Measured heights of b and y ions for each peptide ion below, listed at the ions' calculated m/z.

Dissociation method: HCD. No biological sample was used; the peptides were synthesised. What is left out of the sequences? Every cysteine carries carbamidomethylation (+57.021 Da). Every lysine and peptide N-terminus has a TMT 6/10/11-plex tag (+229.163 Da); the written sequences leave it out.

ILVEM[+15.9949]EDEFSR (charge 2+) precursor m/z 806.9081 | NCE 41
  175.119(56) <y1+>
  262.151(12) <y2+>
  343.254(100) <b1+>
  409.219(38) <y3+>
  456.338(87) <b2+>
  538.262(83) <y4+>
  555.407(52) <b3+>
  653.289(21) <y5+>
  684.449(40) <b4+>
  782.332(10) <y6+>
  831.485(1) <b5+>

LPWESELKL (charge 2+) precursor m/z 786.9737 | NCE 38
  343.254(100) <b1+>
  440.307(3) <b2+>
  489.360(16) <y2+>
  602.444(11) <y3+>
  615.850(4) <y8++>
  626.386(2) <b3+>
  721.426(4) <b8++>
  731.486(4) <y4+>
  755.429(4) <b4+>
  818.518(13) <y5+>
  842.461(1) <b5+>
  947.561(8) <y6+>
  971.504(3) <b6+>
  1084.588(2) <b7+>
  1133.640(4) <y7+>
  1230.693(30) <y8+>

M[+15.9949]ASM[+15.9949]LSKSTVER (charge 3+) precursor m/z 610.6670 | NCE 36
  175.119(100) <y1+>
  304.162(4) <y2+>
  377.206(8) <b1+>
  403.230(6) <y3+>
  448.243(4) <b2+>
  474.787(18) <y6++>
  504.278(7) <y4+>
  518.303(13) <y7++>
  535.275(4) <b3+>
  574.845(15) <y8++>
  591.310(10) <y5+>
  620.346(5) <b7++>
  648.363(9) <y9++>
  663.862(10) <b8++>
  691.879(7) <y10++>
  714.386(5) <b9++>
  727.398(29) <y11++>
  763.920(15) <b10++>
  828.441(6) <b11++>
  948.568(2) <y6+>
  1035.600(4) <y7+>
  1148.684(2) <y8+>

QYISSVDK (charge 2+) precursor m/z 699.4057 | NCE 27
  358.229(53) <b1+>
  376.276(100) <y1+>
  491.303(17) <y2+>
  521.292(30) <b2+>
  590.371(7) <y3+>
  634.376(36) <b3+>
  677.403(17) <y4+>
  721.408(11) <b4+>
  764.435(40) <y5+>
  808.440(7) <b5+>
  877.519(17) <y6+>
  907.509(6) <b6+>
  1022.536(36) <b7+>
  1040.583(24) <y7+>

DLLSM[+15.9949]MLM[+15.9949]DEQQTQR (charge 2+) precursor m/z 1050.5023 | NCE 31
  175.119(31) <y1+>
  303.178(7) <y2+>
  345.197(82) <b1+>
  404.225(12) <y3+>
  458.281(82) <b2+>
  532.284(8) <y4+>
  571.365(90) <b3+>
  658.397(53) <b4+>
  660.342(25) <y5+>
  789.385(100) <y6+>
  904.412(16) <y7+>
  936.473(12) <b6+>
  1049.557(10) <b7+>
  1164.531(5) <y9+>
  1311.620(5) <b9+>

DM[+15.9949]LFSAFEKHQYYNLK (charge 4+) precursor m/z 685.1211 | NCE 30
  345.197(18) <b1+>
  376.276(97) <y1+>
  383.737(2) <y4++>
  489.360(56) <y2+>
  492.233(20) <b2+>
  517.973(12) <y8+++>
  529.298(7) <y6++>
  560.966(22) <b10+++>
  597.827(17) <y7++>
  603.403(100) <y3+>
  603.652(69) <b11+++>
  605.317(36) <b3+>
  610.010(10) <y10+++>
  633.689(3) <y11+++>
  658.006(42) <b12+++>
  662.700(4) <y12+++>
  712.361(12) <b13+++>
  750.375(10) <b14+++>
  752.385(11) <b4+>
  766.466(76) <y4+>
  772.415(30) <b9++>
  776.456(13) <y8++>
  840.945(28) <b10++>
  910.454(12) <b6+>
  914.512(9) <y10++>
  929.529(51) <y5+>
  993.546(9) <y12++>
  1057.588(9) <y6+>
  1194.647(7) <y7+>

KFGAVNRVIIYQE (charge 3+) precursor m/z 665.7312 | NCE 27
  148.060(29) <y1+>
  276.119(39) <y2+>
  294.218(19) <b1++>
  367.752(13) <b2++>
  396.263(13) <b3++>
  431.781(19) <b4++>
  439.182(35) <y3+>
  481.315(16) <b5++>
  538.337(6) <b6++>
  552.266(6) <y4+>
  616.387(45) <b7++>
  722.464(64) <b9++>
  779.006(100) <b10++>
  860.537(77) <b11++>
  920.520(39) <y7+>
  924.567(26) <b12++>
  1034.563(3) <y8+>
  1133.631(3) <y9+>
  1261.690(3) <y11+>